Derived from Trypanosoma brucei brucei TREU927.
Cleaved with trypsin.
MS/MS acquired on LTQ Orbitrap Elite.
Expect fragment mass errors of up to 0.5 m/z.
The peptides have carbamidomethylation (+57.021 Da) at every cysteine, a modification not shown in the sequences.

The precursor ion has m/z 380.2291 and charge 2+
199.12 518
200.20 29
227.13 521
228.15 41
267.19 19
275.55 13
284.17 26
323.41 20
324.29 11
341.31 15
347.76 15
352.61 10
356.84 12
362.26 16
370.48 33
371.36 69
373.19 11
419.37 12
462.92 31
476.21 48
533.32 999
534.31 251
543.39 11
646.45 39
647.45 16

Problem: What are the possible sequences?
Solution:
#1 LLGGPFR (0.99)

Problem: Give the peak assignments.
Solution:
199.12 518 a2
200.20 29 ?
227.13 521 b2
228.15 41 ?
267.19 19 ?
275.55 13 ?
284.17 26 b3
323.41 20 ?
324.29 11 ?
341.31 15 ?
347.76 15 ?
352.61 10 ?
356.84 12 ?
362.26 16 ?
370.48 33 ?
371.36 69 precursor-H2O++
373.19 11 ?
419.37 12 ?
462.92 31 ?
476.21 48 y4
533.32 999 y5
534.31 251 y5 13C
543.39 11 ?
646.45 39 y6
647.45 16 y6 13C

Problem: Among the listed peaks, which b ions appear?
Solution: b2 and b3.

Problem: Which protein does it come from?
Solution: 3-hydroxyacyl-CoA dehydrogenase C-terminal domain-containing protein (Tb10.70.3190, Q38BJ2), residues 989 to 995.

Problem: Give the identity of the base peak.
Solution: Peak at m/z 533.32, assigned y5: the last 5 residues (GGPFR), charge 1+.